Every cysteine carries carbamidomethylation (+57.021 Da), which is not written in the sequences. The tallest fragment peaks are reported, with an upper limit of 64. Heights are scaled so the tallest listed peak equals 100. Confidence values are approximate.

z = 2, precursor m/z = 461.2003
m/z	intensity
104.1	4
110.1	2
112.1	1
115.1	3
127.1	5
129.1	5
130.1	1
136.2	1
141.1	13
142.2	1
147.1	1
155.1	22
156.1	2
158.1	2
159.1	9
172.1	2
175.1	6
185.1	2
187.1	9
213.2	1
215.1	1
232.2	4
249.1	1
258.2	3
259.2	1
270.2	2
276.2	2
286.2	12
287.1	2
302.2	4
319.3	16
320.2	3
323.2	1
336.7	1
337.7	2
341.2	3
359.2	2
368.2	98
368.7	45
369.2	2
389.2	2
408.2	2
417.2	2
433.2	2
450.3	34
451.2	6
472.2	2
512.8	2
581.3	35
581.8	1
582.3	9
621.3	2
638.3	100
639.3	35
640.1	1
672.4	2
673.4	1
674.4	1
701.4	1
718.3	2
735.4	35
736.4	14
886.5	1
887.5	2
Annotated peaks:
638.3	y6
368.2	y7++
735.4	y7
581.3	y5
639.3	y6 13C
450.3	y4
319.3	y3
736.4	y7 13C
159.1	a2
187.1	b2
451.2	y4 13C
175.1	y1
104.1	imm. M
302.2	y3-NH3
232.2	y2
341.2	b4
718.3	y7-NH3
359.2	y7-H2O++
Best hit: ADPGMMSGR
P(correct): 0.99
Modified residues: none; Theoretical neutral mass: 920.3844 Da; Error: +1.8 ppm; Share of listed intensity explained: 70%; Backbone bonds with an ion: 7 of 8; Protein's organism: Nitrosopumilus maritimus; Measured neutral mass: 920.386 Da; Order not fixed by the main ion series: A1-D2

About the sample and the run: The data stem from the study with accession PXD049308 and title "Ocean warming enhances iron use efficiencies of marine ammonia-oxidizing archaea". The biological source of the sample is Nitrosopumilus maritimus SCM1. Mid-exponential cells; proteins extracted by modified bead-beating method, trypsin digested; LC-MS/MS on Dionex nanoLC coupled to Thermo Orbitrap Fusion. Conditions of this sample: strain: SCM1; material: whole cells; medium: trace metal clean medium with 1 mM ammonia. Proteins were cut into peptides with trypsin. Source instrument: Orbitrap Fusion. Fragment tolerance: 0.5 m/z.